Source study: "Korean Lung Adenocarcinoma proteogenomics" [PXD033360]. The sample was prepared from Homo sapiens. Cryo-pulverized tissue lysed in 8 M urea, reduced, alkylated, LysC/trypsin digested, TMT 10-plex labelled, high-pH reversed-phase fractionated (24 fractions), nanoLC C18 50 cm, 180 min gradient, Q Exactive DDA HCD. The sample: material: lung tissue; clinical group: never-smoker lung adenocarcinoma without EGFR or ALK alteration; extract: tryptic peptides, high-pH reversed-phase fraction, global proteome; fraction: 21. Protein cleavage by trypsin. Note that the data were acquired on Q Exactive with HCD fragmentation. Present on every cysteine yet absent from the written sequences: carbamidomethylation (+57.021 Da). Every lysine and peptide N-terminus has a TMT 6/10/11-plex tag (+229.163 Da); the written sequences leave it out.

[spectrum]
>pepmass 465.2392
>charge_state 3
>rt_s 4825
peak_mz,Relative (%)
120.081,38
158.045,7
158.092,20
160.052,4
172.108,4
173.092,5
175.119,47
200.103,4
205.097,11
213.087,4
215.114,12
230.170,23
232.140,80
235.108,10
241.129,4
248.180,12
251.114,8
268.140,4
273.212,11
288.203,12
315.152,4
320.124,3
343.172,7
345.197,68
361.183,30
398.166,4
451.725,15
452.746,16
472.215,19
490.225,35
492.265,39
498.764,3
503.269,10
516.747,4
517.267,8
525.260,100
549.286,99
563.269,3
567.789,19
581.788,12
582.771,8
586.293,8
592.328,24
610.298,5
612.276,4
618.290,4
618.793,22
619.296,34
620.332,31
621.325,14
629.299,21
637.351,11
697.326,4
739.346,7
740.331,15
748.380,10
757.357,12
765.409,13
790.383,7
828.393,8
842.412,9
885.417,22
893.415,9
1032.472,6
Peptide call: DFGAQREEGR [very strong, 99%]
PTMs: only the fixed ones | Formula: C55[13C]4H93N18[15N]O20 | Error: +0.6 ppm | From protein: 28S rRNA (cytosine(4447)-C(5))-methyltransferase (NOP2, P46087) | Position in protein: 252-261 | Species: Homo sapiens
Fragment assignments: {"175.119": "y(1)+", "232.140": "y(2)+", "361.183": "y(3)+", "490.225": "y(4)+", "451.725": "y(8)++", "525.260": "y(9)++", "345.197": "b(1)+", "492.265": "b(2)+", "549.286": "b(3)+", "748.380": "b(5)+", "452.746": "b(6)++", "517.267": "b(7)++", "581.788": "b(8)++", "610.298": "b(9)++", "158.092": "y(1)-NH3+", "215.114": "y(2)-NH3+", "343.172": "y(3)-H2O+", "472.215": "y(4)-H2O+", "629.299": "y(5)-NH3+", "315.152": "y(5)-NH3++", "757.357": "y(6)-NH3+", "828.393": "y(7)-NH3+", "885.417": "y(8)-NH3+", "516.747": "y(9)-NH3++", "172.108": "internal AQ-CO", "200.103": "internal AQ", "205.097": "internal FG", "120.081": "imm F", "230.170": "tag ion"}